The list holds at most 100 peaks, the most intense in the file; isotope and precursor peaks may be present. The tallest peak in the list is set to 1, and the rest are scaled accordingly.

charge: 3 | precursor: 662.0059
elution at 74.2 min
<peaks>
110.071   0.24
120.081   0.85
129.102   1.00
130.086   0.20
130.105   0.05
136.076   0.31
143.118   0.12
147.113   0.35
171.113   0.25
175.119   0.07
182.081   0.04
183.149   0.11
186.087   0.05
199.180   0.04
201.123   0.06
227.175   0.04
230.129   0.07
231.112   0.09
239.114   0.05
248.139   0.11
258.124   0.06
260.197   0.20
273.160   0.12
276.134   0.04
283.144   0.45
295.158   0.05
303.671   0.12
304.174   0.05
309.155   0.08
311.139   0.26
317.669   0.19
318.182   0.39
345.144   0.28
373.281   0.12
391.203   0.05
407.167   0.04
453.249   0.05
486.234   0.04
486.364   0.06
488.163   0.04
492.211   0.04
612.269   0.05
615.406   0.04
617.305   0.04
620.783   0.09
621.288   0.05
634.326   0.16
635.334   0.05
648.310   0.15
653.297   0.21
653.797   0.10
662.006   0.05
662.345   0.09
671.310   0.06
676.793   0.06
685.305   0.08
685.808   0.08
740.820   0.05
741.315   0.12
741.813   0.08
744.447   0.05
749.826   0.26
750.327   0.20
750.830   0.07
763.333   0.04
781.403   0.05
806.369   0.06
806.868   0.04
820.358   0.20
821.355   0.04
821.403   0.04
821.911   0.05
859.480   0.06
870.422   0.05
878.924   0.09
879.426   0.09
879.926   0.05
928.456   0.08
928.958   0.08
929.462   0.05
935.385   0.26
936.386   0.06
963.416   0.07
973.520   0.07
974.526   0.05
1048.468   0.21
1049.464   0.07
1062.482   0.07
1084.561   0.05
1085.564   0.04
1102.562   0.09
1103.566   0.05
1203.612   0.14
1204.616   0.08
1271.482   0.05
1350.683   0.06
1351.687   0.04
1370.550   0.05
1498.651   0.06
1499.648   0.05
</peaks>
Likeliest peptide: KVDGPHFTENDEEILLK [confident]
Modifications: none
Monoisotopic mass: 1982.9949 Da
Error: +0.5 ppm
Share of listed intensity explained: 58%
Backbone bonds with an ion: 14 of 16
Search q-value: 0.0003
Protein match: Rod cGMP-specific 3',5'-cyclic phosphodiesterase subunit alpha (PDE6A, P11541)
Organism: Bos taurus
Precursor neutral mass: 1982.996 Da
Specificity: one end was not made by the enzyme
Stretches of unproven order: G4-H6
Ions assigned: 129.10 -> y(1)-H2O, 120.08 -> imm. F, 147.11 -> y(1), 749.83 -> b(13)²⁺, 110.07 -> imm. H, 130.09 -> y(1)-NH3, 260.20 -> y(2), 750.33 -> b(13)²⁺ iso1, 317.67 -> b(6)²⁺, 634.33 -> b(6), 1203.61 -> y(10), 741.32 -> b(13)-NH3²⁺, 373.28 -> y(3), 662.35 -> precursor³⁺ iso1, 620.78 -> b(11)²⁺, 1102.56 -> y(9), 879.43 -> y(15)²⁺ iso1, 878.92 -> y(15)²⁺, 685.31 -> b(12)²⁺, 309.16 -> b(6)-NH3²⁺, 1204.62 -> y(10) iso1, 928.96 -> y(16)²⁺ iso1, 928.46 -> y(16)²⁺, 741.81 -> b(13)-NH3²⁺ iso1, 685.81 -> b(12)²⁺ iso1, 973.52 -> y(8), 750.83 -> b(13)²⁺ iso2, 859.48 -> y(7), 1498.65 -> b(13), 1350.68 -> y(11), 676.79 -> b(12)-NH3²⁺, 806.37 -> b(14)²⁺, 486.36 -> y(4), 635.33 -> b(6) iso1, 740.82 -> b(13)-H2O²⁺, 130.11 -> y(1)-H2O iso1, 821.91 -> y(14)²⁺ iso1, 1499.65 -> b(13) iso1, 744.45 -> y(6), 781.40 -> b(7), 662.01 -> precursor³⁺, 1103.57 -> y(9) iso1, 929.46 -> y(16)²⁺ iso2, 879.93 -> y(15)²⁺ iso2, 621.29 -> b(11)²⁺ iso1, 612.27 -> b(11)-NH3²⁺, 974.53 -> y(8) iso1, 1084.56 -> y(9)-H2O, 391.20 -> b(7)²⁺, 1085.56 -> y(9)-H2O iso1, 488.16 -> int(ENDE), 407.17 -> int(DGPH), 806.87 -> b(14)²⁺ iso1, 1351.69 -> y(11) iso1, 821.40 -> y(14)²⁺, 617.31 -> b(6)-NH3, 492.21 -> int(FTEN), 615.41 -> y(5), 199.18 -> int(IL-CO), 227.18 -> int(IL)

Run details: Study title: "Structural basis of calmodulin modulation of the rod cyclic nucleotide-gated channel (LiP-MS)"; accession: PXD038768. The sample material stems from Bos taurus. Sample details: material: rod outer segment membranes. Protease used: trypsin. The fragmentation method was HCD, and the measurements were made on Orbitrap Exploris 480.